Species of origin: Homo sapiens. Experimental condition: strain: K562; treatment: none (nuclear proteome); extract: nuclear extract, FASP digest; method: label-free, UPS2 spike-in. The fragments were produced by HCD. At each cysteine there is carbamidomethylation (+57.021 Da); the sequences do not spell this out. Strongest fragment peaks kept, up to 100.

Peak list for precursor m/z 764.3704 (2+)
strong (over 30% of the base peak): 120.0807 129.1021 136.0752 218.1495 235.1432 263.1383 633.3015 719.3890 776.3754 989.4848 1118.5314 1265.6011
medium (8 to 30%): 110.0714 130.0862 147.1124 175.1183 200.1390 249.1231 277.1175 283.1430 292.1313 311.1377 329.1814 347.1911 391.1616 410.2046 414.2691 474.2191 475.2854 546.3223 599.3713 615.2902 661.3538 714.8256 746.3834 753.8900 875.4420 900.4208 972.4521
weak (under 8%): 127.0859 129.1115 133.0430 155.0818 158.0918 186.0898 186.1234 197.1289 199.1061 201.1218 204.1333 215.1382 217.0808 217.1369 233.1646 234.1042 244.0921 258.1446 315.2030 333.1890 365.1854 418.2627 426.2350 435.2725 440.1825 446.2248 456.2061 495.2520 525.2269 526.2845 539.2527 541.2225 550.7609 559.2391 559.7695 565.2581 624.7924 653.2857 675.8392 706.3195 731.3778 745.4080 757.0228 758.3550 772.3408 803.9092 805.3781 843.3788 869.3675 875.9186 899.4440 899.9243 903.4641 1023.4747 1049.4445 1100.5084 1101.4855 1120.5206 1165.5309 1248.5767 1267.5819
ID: VYFENVDDAKEAK
Match probability: 0.99
Modified residues: none | Molecular formula: C68H102N16O24 | Monoisotopic mass: 1526.7253 Da | Share of listed intensity explained: 71% | Bonds covered: 12 of 12 | Measured neutral mass: 1526.726 Da | Stretches of unproven order: none
Annotation:
m/z 235.1432: a(2)+
m/z 136.0752: imm. Y
m/z 263.1383: b(2)+
m/z 776.3754: y(7)+
m/z 129.1021: y(1)-H2O+
m/z 120.0807: imm. F
m/z 633.3015: y(11)++
m/z 989.4848: y(9)+
m/z 1265.6011: y(11)+
m/z 218.1495: y(2)+
m/z 1118.5314: y(10)+
m/z 277.1175: internal FE
m/z 147.1124: y(1)+
m/z 546.3223: y(5)+
m/z 249.1231: internal FE-CO
m/z 875.4420: y(8)+
m/z 661.3538: y(6)+
m/z 410.2046: b(3)+
m/z 714.8256: y(12)++
m/z 283.1430: internal YF-CO
m/z 391.1616: internal FEN
m/z 329.1814: y(3)-H2O+
m/z 130.0862: y(1)-NH3+
m/z 972.4521: y(9)-NH3+
m/z 311.1377: internal YF
m/z 347.1911: y(3)+
m/z 475.2854: y(4)+
m/z 200.1390: y(2)-H2O+
m/z 440.1825: internal YFE
m/z 559.7695: y(10)++
m/z 258.1446: internal KE
m/z 1100.5084: y(10)-H2O+
m/z 1248.5767: y(11)-NH3+
m/z 539.2527: b(4)+
m/z 244.0921: internal EN
m/z 653.2857: b(5)+
m/z 624.7924: y(11)-NH3++
m/z 758.3550: y(7)-H2O+
m/z 201.1218: y(2)-NH3+
m/z 495.2520: y(9)++
m/z 550.7609: y(10)-H2O++
m/z 706.3195: y(12)-NH3++